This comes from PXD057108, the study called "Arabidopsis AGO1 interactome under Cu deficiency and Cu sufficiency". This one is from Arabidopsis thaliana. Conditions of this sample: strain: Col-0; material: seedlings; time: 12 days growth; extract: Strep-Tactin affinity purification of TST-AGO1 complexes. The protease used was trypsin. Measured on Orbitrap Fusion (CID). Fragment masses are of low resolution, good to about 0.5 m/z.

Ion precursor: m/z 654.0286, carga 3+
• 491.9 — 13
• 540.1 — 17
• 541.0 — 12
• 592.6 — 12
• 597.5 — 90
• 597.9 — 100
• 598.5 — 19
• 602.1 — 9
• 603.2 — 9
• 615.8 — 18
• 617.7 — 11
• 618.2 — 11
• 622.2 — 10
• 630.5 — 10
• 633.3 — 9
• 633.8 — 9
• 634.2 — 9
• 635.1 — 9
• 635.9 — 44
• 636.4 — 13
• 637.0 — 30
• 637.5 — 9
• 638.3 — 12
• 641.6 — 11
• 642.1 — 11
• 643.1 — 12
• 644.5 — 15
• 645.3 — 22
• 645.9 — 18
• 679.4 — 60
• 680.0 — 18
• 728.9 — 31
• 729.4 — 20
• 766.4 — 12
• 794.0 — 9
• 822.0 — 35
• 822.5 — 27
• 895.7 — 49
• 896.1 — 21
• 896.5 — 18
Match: AVFGEVYPDPVRVVSIGR
Chance of being right: 90%
Modifications: none | Chemical formula: C90H142N24O25 | Explained intensity: 36% | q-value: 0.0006
Marked peaks: {"491.9": "y9^2", "597.9": "y11^2", "679.4": "y12^2", "728.9": "y13^2", "822.0": "y15^2", "895.7": "y16^2", "603.2": "b6", "766.4": "b7", "630.5": "y6 or y17^3"}